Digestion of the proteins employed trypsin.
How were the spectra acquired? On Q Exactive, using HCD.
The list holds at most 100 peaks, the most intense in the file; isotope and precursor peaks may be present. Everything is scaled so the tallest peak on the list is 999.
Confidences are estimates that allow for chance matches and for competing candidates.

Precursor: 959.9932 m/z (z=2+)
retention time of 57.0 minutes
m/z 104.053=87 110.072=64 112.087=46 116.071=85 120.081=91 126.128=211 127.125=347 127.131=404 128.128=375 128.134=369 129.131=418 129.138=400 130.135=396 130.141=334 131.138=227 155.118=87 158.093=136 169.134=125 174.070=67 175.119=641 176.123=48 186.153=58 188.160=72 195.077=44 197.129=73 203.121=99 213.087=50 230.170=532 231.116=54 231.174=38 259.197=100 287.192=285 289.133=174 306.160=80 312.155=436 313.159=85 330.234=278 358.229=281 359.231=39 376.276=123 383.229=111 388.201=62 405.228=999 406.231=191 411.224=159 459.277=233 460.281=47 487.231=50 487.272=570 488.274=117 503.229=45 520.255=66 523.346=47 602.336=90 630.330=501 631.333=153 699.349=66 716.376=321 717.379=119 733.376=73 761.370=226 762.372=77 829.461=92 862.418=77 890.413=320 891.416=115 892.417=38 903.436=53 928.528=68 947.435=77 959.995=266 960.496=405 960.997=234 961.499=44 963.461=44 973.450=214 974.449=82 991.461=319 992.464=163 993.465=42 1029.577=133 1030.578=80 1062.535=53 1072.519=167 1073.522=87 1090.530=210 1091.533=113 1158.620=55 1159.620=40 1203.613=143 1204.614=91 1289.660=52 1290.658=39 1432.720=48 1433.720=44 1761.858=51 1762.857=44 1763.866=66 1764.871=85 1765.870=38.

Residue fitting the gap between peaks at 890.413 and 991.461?
The peaks are 101.048 apart, matching threonine (T) with residue mass 101.048.

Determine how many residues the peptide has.
It has 15 residues.

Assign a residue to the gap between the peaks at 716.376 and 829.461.
Measured gap 113.085 versus residue mass 113.084: a match to leucine or isoleucine (L/I).

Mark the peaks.
175.119: y(1) +R
306.160: y(2) +M
405.228: y(3) +V
520.255: y(4) +D
716.376: y(6) +PV
829.461: y(7) +I
928.528: y(8) +V
1029.577: y(9) +T
1158.620: y(10) +E
1289.660: y(11) +M
1432.720: y(12) +E(+14.02)
287.192: b(1) +(+229.16)-G
358.229: b(2) +A
487.272: b(3) +E
630.330: b(4) +E(+14.02)
761.370: b(5) +M
890.413: b(6) +E
991.461: b(7) +T
1090.530: b(8) +V
1203.613: b(9) +I
158.093: y(1)-17
289.133: y(2)-17
388.201: y(3)-17
503.229: y(4)-17
699.349: y(6)-17
973.450: b(7)-18
1072.519: b(8)-18
259.197: a(1)
330.234: a(2)
459.277: a(3)
602.336: a(4)
733.376: a(5)
862.418: a(6)
963.461: a(7)
1062.535: a(8)
959.995: p^2+
169.134: int. PV-28
197.129: int. PV
203.121: int. VM-28
231.116: int. VM
312.155: int. PVD
411.224: int. PVDV
104.053: immonium M
112.087: immonium R-17
230.170: cleaved tag
126.128: reporter
127.125: reporter
127.131: reporter
128.128: reporter
128.134: reporter
129.131: reporter
129.138: reporter
130.135: reporter
130.141: reporter
131.138: reporter
176.123: y(1) iso1
231.174: cleaved tag iso1
313.159: int. PVD iso1
359.231: b(2) iso1
406.231: y(3) iso1
460.281: a(3) iso1
488.274: b(3) iso1
631.333: b(4) iso1
717.379: y(6) iso1
762.372: b(5) iso1
891.416: b(6) iso1
892.417: b(6) iso2
960.496: p^2+ iso1
960.997: p^2+ iso2
961.499: p^2+ iso3
974.449: b(7)-18 iso1
992.464: b(7) iso1
993.465: b(7) iso2
1030.578: y(9) iso1
1073.522: b(8)-18 iso1
1091.533: b(8) iso1
1159.620: y(10) iso1
1204.614: b(9) iso1
1290.658: y(11) iso1
1433.720: y(12) iso1

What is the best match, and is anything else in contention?
(+229.16)-GAEE(+14.02)METVIPVDVMR
How sure: fairly high

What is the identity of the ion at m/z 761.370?
The peak at m/z 761.370 is the ion b(5), which here means the first 5 residues (GAEEM), charge 1+.